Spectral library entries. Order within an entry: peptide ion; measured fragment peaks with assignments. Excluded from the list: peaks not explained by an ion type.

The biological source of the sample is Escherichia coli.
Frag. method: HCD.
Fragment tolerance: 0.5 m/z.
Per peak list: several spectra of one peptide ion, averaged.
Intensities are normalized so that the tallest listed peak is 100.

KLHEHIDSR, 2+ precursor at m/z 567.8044
361.19 7.9% <b(3)-H2O>
377.21 7.9% <y(3)>
447.27 100.0% <y(7)++>
645.34 5.8% <b(5)>
756.34 44.8% <y(6)>
758.49 5.6% <b(6)>
Estimated confidence: 99%

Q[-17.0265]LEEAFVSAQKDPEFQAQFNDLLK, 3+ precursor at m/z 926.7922
354.20 62.5% <b(3)>
373.34 29.6% <y(3)>
455.22 32.4% <a(4)>
483.18 66.7% <b(4)>
554.35 100.0% <b(5)>
602.42 28.8% <y(5)>
683.33 31.0% <b(6)-H2O>
701.28 39.0% <b(6)>
783.37 29.2% <b(7)-NH3 or y(13)++>
877.53 43.7% <y(7)>
948.55 77.1% <y(8)>
1039.67 33.7% <y(18)++>
1076.61 42.7% <y(9)>
1223.74 26.7% <y(10)>
1449.73 62.4% <y(12)>
1450.75 48.6% <y(12) isotope>
Estimated confidence: 99%

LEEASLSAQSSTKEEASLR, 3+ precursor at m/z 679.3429
175.09 11.8% <y(1)>
215.08 48.2% <a(2)>
243.16 37.6% <b(2)>
270.22 5.3% <y(2)-H2O>
288.20 11.3% <y(2)>
372.11 10.0% <b(3)>
375.38 4.1% <y(3)>
446.19 5.8% <y(4)>
467.25 3.6% <y(8)++>
554.24 9.9% <y(10)++>
575.37 9.1% <y(5)>
618.53 9.3% <y(11)++>
697.69 55.9% <y(13)++>
704.39 7.8% <y(6)>
754.11 36.6% <y(14)++>
797.61 56.5% <y(15)++>
832.72 22.4% <y(16)++>
888.60 11.5% <y(17)-H2O++>
897.71 100.0% <y(17)++>
933.62 9.3% <y(8)>
962.34 18.1% <y(18)++>
1020.67 10.1% <y(9)>
1021.72 4.3% <y(9) isotope>
1107.53 26.7% <y(10)>
1108.59 12.7% <y(10) isotope>
1218.62 4.0% <y(11)-NH3>
1235.62 4.8% <y(11)>
1306.71 6.9% <y(12)>
1393.67 7.7% <y(13)>
1394.78 7.7% <y(13) isotope>
Estimated confidence: 99%